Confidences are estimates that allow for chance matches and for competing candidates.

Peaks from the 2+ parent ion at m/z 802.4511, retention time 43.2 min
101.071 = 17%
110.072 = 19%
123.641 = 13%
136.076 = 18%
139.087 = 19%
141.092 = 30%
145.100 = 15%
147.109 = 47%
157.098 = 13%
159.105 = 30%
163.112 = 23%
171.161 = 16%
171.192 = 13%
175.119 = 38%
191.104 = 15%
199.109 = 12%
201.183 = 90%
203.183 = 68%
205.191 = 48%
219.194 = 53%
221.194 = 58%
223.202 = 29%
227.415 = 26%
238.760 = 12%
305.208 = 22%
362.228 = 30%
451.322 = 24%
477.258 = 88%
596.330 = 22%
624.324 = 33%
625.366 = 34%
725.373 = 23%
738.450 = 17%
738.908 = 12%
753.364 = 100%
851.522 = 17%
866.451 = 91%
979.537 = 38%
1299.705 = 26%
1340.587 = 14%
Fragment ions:
y1 +K[iTRAQ8plex]	451.322
y2 +C[Propionamide]	625.366
y3 +L	738.450
y4 +L	851.522
b1 +[iTRAQ8plex]-G	362.228
b2 +D	477.258
b3 +F	624.324
b4 +E	753.364
b5 +L	866.451
b6 +L	979.537
a3	596.330
a4	725.373
cleaved tag	305.208
Possible identities:
#1 [iTRAQ8plex]-GDFELLC[Propionamide]K[iTRAQ8plex] (90%)
Modified residues: an iTRAQ 8-plex tag on the N-terminus, propionamide on C7 and an iTRAQ 8-plex tag on K8
Explained intensity: 41%
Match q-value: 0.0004
Precursor neutral mass: 1602.888 Da
Residues whose order the peaks leave open: none

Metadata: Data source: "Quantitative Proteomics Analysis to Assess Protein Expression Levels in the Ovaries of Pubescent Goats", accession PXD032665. Organism of origin: Capra hircus. The sample: strain: Anhui white goat; material: ovary; itraq mix: prepubertal and pubertal ovaries. Protein cleavage by trypsin. Source instrument: Q Exactive HF.